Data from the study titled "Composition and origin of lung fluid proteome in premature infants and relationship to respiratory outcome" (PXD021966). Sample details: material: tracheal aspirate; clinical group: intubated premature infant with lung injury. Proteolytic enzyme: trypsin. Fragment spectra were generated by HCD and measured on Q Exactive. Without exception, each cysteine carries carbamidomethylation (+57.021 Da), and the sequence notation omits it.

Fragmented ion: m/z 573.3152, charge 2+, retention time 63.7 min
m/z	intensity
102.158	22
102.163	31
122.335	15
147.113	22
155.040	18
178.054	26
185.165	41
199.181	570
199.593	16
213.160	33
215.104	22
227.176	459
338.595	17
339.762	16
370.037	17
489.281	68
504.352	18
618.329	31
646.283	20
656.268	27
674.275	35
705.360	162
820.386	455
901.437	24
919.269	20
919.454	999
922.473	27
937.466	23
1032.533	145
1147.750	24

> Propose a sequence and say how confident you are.
* LLVDSEGWVK (0.99)

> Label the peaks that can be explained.
147.113: y1
489.281: y4
618.329: y5
705.360: y6
820.386: y7
919.454: y8
1032.533: y9
227.176: b2
901.437: y8-H2O
199.181: a2
185.165: LV-CO internal
213.160: LV internal
215.104: VD internal

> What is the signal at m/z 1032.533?
The ion at m/z 1032.533 is y9, corresponding to the last 9 residues (LVDSEGWVK), charge 1+.